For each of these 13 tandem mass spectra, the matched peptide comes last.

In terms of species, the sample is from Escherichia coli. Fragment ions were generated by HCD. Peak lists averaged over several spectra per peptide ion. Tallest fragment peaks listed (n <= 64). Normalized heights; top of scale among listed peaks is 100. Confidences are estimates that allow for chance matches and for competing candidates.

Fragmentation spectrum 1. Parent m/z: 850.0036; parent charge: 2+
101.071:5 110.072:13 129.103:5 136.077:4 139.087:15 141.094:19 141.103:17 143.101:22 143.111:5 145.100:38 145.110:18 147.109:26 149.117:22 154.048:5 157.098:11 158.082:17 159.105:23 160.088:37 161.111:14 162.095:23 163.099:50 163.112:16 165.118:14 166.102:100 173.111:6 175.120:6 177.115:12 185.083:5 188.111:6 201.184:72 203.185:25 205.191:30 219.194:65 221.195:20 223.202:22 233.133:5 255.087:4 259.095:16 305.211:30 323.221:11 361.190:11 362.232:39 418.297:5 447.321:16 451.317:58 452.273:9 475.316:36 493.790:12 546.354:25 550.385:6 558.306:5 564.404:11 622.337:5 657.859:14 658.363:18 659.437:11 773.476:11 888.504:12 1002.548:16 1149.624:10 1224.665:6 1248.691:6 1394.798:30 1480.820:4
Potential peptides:
1. [+304.2054]-GIALNDNFVK[+304.2054]	99%
Molecular formula: C63[13C]14H127N19[15N]2O21; Backbone bonds with an ion: 9 of 9
Explained peaks:
intact tag	305.211
int. NFV	361.190
b1	362.232
a2	447.321
y1	451.317
b2	475.316
b3	546.354
y2	550.385
b4	659.437
b5	773.476
b6	888.504
b7	1002.548
b8	1149.624
b9	1248.691

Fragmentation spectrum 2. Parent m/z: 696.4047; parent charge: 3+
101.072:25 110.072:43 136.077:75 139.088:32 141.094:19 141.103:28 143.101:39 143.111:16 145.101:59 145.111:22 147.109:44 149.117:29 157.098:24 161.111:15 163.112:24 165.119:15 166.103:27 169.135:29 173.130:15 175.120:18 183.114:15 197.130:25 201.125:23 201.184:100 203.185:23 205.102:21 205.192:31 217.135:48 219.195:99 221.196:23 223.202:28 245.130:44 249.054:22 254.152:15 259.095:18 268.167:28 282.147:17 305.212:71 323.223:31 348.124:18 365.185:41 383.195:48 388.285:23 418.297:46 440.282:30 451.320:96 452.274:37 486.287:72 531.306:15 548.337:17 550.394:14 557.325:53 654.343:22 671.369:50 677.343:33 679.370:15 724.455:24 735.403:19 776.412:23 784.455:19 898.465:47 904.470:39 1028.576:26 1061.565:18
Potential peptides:
1. [+304.2054]-FPEGYPVAVVSSVK[+304.2054]	90%
Molecular formula: C84[13C]14H155N21[15N]2O26; Backbone bonds with an ion: 5 of 13
Explained peaks:
imm(Y)	136.077
intact tag	305.212
y1	451.320
y2	550.394
y4	724.455
b4	735.403
b5	898.465

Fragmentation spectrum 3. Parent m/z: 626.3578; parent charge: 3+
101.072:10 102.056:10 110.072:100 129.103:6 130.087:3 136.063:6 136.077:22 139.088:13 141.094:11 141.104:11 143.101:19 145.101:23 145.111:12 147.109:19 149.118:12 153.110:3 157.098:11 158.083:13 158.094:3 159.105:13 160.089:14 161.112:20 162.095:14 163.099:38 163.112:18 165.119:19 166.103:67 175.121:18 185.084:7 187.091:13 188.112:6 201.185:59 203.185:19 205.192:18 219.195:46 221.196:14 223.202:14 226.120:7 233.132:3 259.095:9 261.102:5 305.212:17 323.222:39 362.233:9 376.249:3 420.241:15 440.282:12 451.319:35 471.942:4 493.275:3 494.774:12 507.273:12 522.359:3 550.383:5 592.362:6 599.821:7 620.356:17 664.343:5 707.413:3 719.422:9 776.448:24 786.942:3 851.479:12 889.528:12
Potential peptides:
1. [+304.2054]-DSIVGLHGDEVK[+304.2054]	99%
Molecular formula: C68[13C]14H137N21[15N]2O26; Backbone bonds with an ion: 10 of 11
Explained peaks:
imm(E)	102.056
imm(H)	110.072
intact tag	305.212
b1	420.241
y1	451.319
y6^2	494.774
b2	507.273
y2	550.383
a3	592.362
b9^2	599.821
b3	620.356
b10^2	664.343
b4	719.422
b5	776.448
y5	851.479
b6	889.528

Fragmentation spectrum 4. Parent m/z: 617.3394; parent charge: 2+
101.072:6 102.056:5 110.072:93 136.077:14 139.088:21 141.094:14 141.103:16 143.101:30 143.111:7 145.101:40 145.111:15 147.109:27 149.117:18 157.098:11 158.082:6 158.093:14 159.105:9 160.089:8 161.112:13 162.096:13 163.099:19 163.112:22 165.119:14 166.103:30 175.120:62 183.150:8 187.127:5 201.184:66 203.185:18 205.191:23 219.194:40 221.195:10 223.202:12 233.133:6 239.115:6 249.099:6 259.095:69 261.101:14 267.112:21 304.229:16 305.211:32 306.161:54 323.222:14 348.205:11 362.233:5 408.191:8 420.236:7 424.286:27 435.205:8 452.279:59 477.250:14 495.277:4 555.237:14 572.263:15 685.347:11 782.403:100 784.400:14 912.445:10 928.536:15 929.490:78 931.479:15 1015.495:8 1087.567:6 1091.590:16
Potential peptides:
1. [+304.2054]-FPLHEMR	99%
Molecular formula: C49[13C]7H88N15[15N]O13S; Backbone bonds with an ion: 6 of 6
Explained peaks:
imm(E)	102.056
imm(H)	110.072
y1-NH3	158.093
y1	175.120
intact tag	305.211
y2	306.161
int. PLH	348.205
a1	424.286
y3	435.205
b1	452.279
int. PLHE	477.250
y4-NH3	555.237
y4	572.263
y5	685.347
y6	782.403

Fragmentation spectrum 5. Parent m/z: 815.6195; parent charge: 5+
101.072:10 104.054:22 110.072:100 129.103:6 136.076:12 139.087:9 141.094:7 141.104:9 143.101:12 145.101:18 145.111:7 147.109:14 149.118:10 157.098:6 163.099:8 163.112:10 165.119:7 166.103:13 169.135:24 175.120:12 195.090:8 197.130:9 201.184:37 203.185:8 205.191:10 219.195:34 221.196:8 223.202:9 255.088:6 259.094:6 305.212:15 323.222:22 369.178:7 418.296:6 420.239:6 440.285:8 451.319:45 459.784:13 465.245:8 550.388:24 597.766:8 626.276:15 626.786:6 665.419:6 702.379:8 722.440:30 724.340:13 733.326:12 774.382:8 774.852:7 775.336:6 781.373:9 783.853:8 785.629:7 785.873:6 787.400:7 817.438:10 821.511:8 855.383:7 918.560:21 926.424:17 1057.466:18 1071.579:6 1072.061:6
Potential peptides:
1. [+304.2054]-C[+57.0215]MK[+304.2054]MAMHGVDTPIDYLNSHGTSTPVGDVK[+304.2054]	90%
Molecular formula: C154[13C]21H285N46[15N]3O53S4; Backbone bonds with an ion: 7 of 28
Explained peaks:
imm(M)	104.054
imm(H)	110.072
imm(Y)	136.076
intact tag	305.212
int. PVGD	369.178
y1	451.319
y6^2	459.784
b1	465.245
y2	550.388
y3	665.419
y4	722.440
y5	821.511
y6	918.560

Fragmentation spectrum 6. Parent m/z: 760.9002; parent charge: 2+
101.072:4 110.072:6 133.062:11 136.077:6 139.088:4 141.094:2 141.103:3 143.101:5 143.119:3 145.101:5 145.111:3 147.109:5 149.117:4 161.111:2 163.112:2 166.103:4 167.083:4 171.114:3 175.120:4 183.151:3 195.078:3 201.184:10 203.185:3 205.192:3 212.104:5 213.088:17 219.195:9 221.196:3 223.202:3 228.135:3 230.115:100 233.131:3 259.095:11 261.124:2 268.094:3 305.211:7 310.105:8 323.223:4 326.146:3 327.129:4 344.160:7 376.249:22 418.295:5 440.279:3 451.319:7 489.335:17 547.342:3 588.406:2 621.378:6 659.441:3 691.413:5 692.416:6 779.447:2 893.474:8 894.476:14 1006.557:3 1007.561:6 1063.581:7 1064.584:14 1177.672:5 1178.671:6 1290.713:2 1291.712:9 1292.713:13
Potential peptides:
1. [+304.2054]-AIMASDLGLN[+0.9840]PN	99%
Molecular formula: C58[13C]7H109N16[15N]O22S; Backbone bonds with an ion: 8 of 11
Explained peaks:
y1	133.062
int. LG-CO	143.119
int. LG	171.114
y2-H2O	212.104
y2-NH3	213.088
y2	230.115
intact tag	305.211
y3-H2O	327.129
b1	376.249
b2	489.335
b4	691.413
b6	893.474
b7	1006.557
b8	1063.581

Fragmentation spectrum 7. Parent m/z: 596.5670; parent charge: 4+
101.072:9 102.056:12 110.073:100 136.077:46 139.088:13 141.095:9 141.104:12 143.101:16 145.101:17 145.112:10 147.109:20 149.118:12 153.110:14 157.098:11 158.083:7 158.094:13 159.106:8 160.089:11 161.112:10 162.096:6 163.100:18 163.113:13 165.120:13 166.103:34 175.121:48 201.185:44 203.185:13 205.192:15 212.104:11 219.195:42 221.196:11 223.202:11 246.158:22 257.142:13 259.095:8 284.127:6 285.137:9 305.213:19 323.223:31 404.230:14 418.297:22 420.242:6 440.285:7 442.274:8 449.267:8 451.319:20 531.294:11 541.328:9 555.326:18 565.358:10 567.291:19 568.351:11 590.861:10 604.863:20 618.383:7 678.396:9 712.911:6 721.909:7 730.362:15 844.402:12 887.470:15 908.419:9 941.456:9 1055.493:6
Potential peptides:
1. [+304.2054]-HEATRPLVFSPNYYQTR	99%
Molecular formula: C101[13C]7H163N30[15N]O30; Backbone bonds with an ion: 10 of 16
Explained peaks:
imm(Q)	101.072
imm(E)	102.056
imm(H)	110.073
imm(Y)	136.077
y1-NH3	158.094
y1	175.121
intact tag	305.213
y3	404.230
b1	442.274
b7^2	555.326
y4	567.291
b8^2	604.863
b9^2	678.396
b10-H2O^2	712.911
b10^2	721.909
y5	730.362
y6	844.402
y7	941.456

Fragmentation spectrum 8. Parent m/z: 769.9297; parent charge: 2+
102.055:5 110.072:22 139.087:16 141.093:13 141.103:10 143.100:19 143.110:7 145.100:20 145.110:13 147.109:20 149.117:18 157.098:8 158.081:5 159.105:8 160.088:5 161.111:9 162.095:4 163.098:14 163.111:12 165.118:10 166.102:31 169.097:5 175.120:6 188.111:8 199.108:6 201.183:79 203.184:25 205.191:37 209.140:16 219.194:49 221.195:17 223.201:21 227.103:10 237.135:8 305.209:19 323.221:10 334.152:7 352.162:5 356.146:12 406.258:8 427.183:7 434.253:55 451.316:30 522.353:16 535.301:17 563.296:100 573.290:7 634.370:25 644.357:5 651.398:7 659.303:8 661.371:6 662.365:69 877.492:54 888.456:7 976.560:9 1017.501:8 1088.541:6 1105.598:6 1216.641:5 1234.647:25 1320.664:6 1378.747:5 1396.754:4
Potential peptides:
1. [+304.2054]-EEVPEEAK[+304.2054]	99%
Molecular formula: C53[13C]14H111N15[15N]2O23; Backbone bonds with an ion: 6 of 7
Explained peaks:
imm(E)	102.055
intact tag	305.209
int. PEE	356.146
a1	406.258
int. PEEA	427.183
b1	434.253
y1	451.316
y2	522.353
a2	535.301
b2	563.296
a3	634.370
b3-H2O	644.357
y3	651.398
b3	662.365
y5	877.492
b5	888.456
y6	976.560
b6	1017.501
b7	1088.541
y7	1105.598

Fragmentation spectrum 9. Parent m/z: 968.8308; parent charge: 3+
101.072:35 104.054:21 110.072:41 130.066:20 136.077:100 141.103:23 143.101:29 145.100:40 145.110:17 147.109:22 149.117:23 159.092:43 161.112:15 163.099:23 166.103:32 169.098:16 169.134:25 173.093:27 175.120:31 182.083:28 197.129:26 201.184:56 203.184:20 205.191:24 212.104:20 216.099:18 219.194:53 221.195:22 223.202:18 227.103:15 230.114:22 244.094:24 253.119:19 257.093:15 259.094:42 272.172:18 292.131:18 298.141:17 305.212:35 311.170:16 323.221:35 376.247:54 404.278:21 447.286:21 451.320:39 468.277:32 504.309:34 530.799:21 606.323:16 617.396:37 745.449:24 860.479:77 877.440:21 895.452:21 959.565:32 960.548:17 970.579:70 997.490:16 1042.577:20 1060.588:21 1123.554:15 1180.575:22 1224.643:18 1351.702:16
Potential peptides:
1. [+304.2054]-AAGIQDVTYQTDQQTLILN[+0.9840]TATAY	90%
Molecular formula: C120[13C]7H202N31[15N]O45; Backbone bonds with an ion: 11 of 23
Explained peaks:
imm(Q)	101.072
imm(Y)	136.077
y1	182.083
y2	253.119
intact tag	305.212
b1	376.247
b2	447.286
b3	504.309
b4	617.396
b5	745.449
b6	860.479
b7	959.565
b8-H2O	1042.577
b8	1060.588
b10	1351.702

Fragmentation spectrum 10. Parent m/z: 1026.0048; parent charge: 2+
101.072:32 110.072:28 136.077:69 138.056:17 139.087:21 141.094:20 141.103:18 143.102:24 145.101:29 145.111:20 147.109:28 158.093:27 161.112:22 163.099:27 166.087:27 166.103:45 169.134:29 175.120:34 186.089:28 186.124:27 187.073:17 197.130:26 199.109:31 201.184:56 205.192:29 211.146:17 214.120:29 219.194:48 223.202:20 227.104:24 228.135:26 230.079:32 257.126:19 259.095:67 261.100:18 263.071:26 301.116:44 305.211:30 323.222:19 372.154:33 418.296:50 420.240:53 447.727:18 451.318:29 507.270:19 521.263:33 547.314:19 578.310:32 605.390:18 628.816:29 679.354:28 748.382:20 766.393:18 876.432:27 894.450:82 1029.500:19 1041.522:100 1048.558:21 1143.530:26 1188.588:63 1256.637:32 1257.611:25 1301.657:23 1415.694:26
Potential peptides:
1. [+304.2054]-DSATSQFFINVADNAF	99%
Molecular formula: C85[13C]7H135N22[15N]O30; Backbone bonds with an ion: 11 of 15
Explained peaks:
imm(Q)	101.072
y1	166.087
int. ADN	301.116
intact tag	305.211
int. ADNA	372.154
b1	420.240
b2	507.270
b3	578.310
b4	679.354
b5-H2O	748.382
b5	766.393
b6-H2O	876.432
b6	894.450
b7	1041.522
b8	1188.588
b9	1301.657
b10	1415.694

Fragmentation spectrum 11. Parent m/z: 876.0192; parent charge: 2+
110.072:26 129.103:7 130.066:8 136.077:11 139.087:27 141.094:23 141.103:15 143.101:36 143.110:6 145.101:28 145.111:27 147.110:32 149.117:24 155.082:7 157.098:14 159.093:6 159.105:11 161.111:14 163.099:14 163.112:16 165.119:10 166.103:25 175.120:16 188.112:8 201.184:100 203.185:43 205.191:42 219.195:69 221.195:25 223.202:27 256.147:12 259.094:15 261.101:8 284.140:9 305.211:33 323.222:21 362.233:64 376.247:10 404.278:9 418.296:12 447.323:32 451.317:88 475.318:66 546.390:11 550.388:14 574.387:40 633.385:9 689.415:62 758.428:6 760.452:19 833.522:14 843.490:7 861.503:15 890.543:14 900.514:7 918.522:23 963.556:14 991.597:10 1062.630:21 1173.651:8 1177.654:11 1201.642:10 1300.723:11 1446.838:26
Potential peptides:
1. [+304.2054]-GLVN[+0.9840]ATGPWVK[+304.2054]	99%
Molecular formula: C67[13C]14H131N19[15N]2O21; Backbone bonds with an ion: 9 of 10
Explained peaks:
imm(W)	159.093
intact tag	305.211
b1	362.233
a2	447.323
y1	451.317
b2	475.318
a3	546.390
y2	550.388
b3	574.387
b4	689.415
b5	760.452
y4	833.522
b6-H2O	843.490
b6	861.503
y5	890.543
b7-H2O	900.514
b7	918.522
y6	991.597
y7	1062.630
y8	1177.654
b10	1300.723

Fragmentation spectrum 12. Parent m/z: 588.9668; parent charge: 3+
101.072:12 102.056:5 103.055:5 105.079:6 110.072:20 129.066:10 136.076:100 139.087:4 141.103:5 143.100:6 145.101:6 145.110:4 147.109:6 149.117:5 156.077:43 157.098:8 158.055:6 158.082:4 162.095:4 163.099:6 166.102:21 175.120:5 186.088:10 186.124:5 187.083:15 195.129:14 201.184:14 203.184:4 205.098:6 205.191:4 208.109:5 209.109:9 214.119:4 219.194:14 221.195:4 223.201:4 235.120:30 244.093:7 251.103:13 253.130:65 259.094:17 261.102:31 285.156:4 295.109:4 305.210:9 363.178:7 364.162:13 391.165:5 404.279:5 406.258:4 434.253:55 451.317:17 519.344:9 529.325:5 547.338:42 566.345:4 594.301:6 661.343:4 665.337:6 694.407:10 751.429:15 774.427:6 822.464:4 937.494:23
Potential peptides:
1. [+304.2054]-ELFGADYANVQPH	99%
Molecular formula: C73[13C]7H117N20[15N]O24; Backbone bonds with an ion: 10 of 12
Explained peaks:
imm(Q)	101.072
imm(E)	102.056
imm(H)	110.072
int. GA	129.066
imm(Y)	136.076
y1	156.077
int. AN	186.088
int. NV-CO	186.124
int. FG	205.098
int. NV	214.119
y2-H2O	235.120
int. GAD	244.093
y2	253.130
int. ANV	285.156
intact tag	305.210
y3-H2O	363.178
y3-NH3	364.162
int. FGAD	391.165
a1	406.258
b1	434.253
a2	519.344
b2-H2O	529.325
b2	547.338
y5	594.301
y6	665.337
b3	694.407
b4	751.429
b5	822.464
b6	937.494

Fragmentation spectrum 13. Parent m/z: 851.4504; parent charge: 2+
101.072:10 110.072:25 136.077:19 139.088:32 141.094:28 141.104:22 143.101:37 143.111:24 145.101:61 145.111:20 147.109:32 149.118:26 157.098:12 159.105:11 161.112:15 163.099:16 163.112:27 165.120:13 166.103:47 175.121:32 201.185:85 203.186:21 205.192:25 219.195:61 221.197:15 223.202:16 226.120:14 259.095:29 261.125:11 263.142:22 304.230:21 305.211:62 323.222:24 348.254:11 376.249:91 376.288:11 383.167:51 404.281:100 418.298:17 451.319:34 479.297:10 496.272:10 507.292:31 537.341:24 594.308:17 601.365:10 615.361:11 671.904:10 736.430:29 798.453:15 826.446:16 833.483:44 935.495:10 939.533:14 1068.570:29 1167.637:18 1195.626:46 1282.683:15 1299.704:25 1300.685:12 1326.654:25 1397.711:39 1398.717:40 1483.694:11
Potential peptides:
1. [+304.2054]-AMPYLVEQGFSR	90%
Molecular formula: C70[13C]7H120N19[15N]O21S; Backbone bonds with an ion: 5 of 11
Explained peaks:
imm(Q)	101.072
imm(Y)	136.077
y1	175.121
intact tag	305.211
a1	348.254
b1	376.249
a2	479.297
b2	507.292
y5	594.308
y8	935.495
y10	1195.626
y11	1326.654